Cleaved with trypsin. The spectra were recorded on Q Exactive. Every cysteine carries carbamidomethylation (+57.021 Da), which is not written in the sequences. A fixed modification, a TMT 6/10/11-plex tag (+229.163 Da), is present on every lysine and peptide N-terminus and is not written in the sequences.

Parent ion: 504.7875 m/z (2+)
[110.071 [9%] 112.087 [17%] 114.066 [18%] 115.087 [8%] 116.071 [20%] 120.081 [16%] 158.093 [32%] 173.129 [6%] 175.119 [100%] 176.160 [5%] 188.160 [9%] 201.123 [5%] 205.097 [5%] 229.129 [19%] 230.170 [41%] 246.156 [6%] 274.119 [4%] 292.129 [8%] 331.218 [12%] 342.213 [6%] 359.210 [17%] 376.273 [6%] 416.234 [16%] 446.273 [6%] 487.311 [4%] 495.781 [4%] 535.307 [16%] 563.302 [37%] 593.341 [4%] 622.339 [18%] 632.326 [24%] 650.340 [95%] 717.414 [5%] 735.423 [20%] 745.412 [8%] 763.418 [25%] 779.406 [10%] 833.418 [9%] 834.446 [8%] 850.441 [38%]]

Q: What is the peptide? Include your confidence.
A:
#1 EGFSLAR: 0.99

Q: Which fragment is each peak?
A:
immonium R-17 112.087
immonium F 120.081
y1-17 158.093
int(SL-28) 173.129
y1 175.119
int(SL) 201.123
int(GF) 205.097
y2-17 229.129
intact tag 230.170
y2 246.156
int(GFS-18) 274.119
int(GFS) 292.129
a1 331.218
y3-17 342.213
b1 359.210
b2 416.234
y4 446.273
parent-18^2 495.781
a3 535.307
b3 563.302
y5 593.341
a4 622.339
b4-18 632.326
b4 650.340
a5 735.423
b5-18 745.412
b5 763.418

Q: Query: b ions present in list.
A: b1, b2, b3, b4 and b5.

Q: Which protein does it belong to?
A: Proprotein convertase subtilisin/kexin type 6 (PCSK6, P29122), residues 819 to 825.